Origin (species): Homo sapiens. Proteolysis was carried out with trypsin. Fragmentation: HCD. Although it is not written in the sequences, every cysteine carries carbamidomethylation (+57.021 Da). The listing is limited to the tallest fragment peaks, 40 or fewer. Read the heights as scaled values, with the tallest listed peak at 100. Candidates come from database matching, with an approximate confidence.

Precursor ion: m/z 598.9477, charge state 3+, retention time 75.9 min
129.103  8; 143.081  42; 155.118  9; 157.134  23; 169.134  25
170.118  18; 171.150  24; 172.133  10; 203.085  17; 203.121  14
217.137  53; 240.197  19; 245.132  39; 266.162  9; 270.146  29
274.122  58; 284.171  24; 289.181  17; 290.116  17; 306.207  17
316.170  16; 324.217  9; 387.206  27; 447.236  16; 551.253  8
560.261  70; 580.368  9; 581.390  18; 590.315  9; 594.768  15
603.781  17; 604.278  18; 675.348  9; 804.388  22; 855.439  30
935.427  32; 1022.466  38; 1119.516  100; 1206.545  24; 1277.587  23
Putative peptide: (+43.01)-VMLMASPSMEDLYHK
Match confidence: near certain
Molecular formula: C77H123N19O24S3
Precursor error: +3.5 ppm
Matched intensity: 72%
Protein match: Cell division cycle and apoptosis regulator protein 1 (CCAR1, Q8IX12)
Taxon: Homo sapiens
Observed mass: 1793.821 Da
Residues whose order the peaks leave open: D11-L12, H14-K15
Peak labels:
129.103  y1-H2O
143.081  b1
203.085  int MA
217.137  int ML-CO
245.132  int ML
266.162  y2-H2O
274.122  b2
284.171  y2
290.116  int MAS
316.170  int LMA
387.206  b3
447.236  y3
551.253  y9-H2O++
560.261  y9++
594.768  y10-H2O++
603.781  y10++
604.278  y10++ iso1
675.348  y5
804.388  y6
935.427  y7
1022.466  y8
1119.516  y9
1206.545  y10
1277.587  y11